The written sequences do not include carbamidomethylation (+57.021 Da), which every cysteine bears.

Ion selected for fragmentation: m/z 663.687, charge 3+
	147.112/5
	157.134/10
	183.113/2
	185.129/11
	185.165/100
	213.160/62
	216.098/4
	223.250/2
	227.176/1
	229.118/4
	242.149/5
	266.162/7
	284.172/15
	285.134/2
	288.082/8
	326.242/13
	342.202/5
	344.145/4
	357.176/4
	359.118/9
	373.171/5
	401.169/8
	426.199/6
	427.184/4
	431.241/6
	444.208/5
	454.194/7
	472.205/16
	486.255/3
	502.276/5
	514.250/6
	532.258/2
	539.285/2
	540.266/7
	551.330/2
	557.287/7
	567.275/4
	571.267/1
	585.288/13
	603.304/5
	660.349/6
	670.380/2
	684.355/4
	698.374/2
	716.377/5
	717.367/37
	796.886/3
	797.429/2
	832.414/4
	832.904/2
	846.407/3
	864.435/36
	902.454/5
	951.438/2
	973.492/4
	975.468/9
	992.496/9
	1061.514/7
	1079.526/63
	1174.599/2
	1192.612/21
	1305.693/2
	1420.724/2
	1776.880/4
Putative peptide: LVLAGDDLLSQFGGTAFHK
Est. probability: 0.99
Modifications: none
Theoretical neutral mass: 1988.0367 Da
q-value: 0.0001
Protein: Putative myo-inositol-1-phosphate synthase (NVIE_008100, A0A060HP99)
Location: 170-188
Taxon: Nitrososphaera viennensis
Stretches of unproven order: L1-V2, G5-D6, G14-T15
Interpreted peaks:
147.11 → y1
157.13 → int(LA-CO)
185.13 → int(LA)
185.17 → a2
213.16 → b2
216.10 → int(SQ)
227.18 → int(LL)
229.12 → int(DL)
242.15 → int(LAG)
266.16 → y2-H2O
284.17 → y2
285.13 → int(FH)
288.08 → int(GDD)
326.24 → b3
342.20 → int(DLL)
344.15 → int(DDL)
357.18 → int(LAGD)
359.12 → int(AGDD)
401.17 → int(GDDL)
431.24 → y3
502.28 → y4
540.27 → y10 2+
660.35 → y6
684.36 → b7
717.37 → y7
796.89 → y15 2+
797.43 → b8
832.41 → y16 2+
864.44 → y8
975.47 → y9-NH3
992.50 → y9
1061.51 → y10-H2O
1079.53 → y10
1174.60 → y11-H2O
1192.61 → y11
1305.69 → y12
1420.72 → y13
1776.88 → y17

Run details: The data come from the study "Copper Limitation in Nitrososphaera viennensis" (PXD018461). The sample material stems from Nitrososphaera viennensis EN76. Experimental condition: strain: EN76; material: cells; treatment: copper limitation (TETA chelator); time: 13 days; extract: TRIzol protein extract. Cleaved with trypsin. MS used: Q Exactive Plus. Fragment peaks have been charge-reduced to 1+ wherever their charge could be determined.